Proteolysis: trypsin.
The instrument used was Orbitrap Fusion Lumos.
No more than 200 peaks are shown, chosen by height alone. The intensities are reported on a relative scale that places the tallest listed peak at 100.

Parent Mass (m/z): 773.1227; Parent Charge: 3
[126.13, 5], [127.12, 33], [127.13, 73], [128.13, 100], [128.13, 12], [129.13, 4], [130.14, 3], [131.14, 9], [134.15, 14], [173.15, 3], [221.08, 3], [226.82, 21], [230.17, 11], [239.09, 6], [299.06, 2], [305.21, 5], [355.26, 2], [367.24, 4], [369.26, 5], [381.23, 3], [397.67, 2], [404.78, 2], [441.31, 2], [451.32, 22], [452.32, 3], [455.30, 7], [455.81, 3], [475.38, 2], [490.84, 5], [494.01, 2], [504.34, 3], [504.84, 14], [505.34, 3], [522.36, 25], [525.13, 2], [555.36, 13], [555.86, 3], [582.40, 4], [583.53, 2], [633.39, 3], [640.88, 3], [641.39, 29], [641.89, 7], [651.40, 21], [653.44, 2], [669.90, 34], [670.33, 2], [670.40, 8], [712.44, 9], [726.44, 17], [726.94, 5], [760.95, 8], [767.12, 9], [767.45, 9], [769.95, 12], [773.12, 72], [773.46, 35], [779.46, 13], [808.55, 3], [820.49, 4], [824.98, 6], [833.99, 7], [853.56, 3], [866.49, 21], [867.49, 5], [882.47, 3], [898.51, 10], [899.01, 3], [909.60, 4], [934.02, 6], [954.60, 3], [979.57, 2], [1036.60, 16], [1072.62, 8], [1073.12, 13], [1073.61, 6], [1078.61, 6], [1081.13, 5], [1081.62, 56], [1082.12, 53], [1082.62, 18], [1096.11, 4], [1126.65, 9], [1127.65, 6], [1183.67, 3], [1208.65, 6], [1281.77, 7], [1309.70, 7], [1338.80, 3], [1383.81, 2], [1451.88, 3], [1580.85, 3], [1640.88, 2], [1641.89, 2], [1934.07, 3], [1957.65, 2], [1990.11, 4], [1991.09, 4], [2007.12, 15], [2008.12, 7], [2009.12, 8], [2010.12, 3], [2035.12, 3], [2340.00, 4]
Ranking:
1. [+304.2071]-K[+304.2071]ATVTGDGLSQEAK[+304.2071]	99%
Molecular formula: C82[13C]21H176N20[15N]6O32 | Monoisotopic mass: 2316.3471 Da | Bonds covered: 12 of 13 | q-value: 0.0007 | Order not shown by the fragments: G6-D7
Peaks accounted for:
y1 +K[+304.2071] 451.32
y2 +A 522.36
y3 +E 651.40
y4 +Q 779.46
y5 +S 866.49
y6 +L 979.57
y7 +G 1036.60
y9 +GD 1208.65
y10 +T 1309.70
y13 +ATV 1580.85
b1(2+) +[+304.2071]-K[+304.2071] 369.26
b2 +A 808.55
b2(2+) 404.78
b3 +T 909.60
b3(2+) 455.30
b4(2+) +V 504.84
b5(2+) +T 555.36
b7 +GD 1281.77
b7(2+) 641.39
b8(2+) +G 669.90
b9 +L 1451.88
b9(2+) 726.44
b10(2+) +S 769.95
b11(2+) +Q 833.99
b12(2+) +E 898.51
b13(2+) +A 934.02
y3-H2O 633.39
y4-H2O(2+) 381.23
b10-H2O(2+) 760.95
b11-H2O(2+) 824.98
p-H2O(3+) 767.12
p(3+) 773.12
cleaved tag 305.21
reporter ion 126.13
reporter ion 127.12
reporter ion 127.13
reporter ion 128.13
reporter ion 128.13
reporter ion 129.13
reporter ion 130.14
reporter ion 131.14
reporter ion 134.15
y1 13C 452.32
b3(2+) 13C 455.81
b4(2+) 13C 505.34
b5(2+) 13C 555.86
b7(2+) 13C 641.89
b8(2+) 13C 670.40
b9(2+) 13C 726.94
p-H2O(3+) 13C 767.45
y5 13C 867.49
b12(2+) 13C 899.01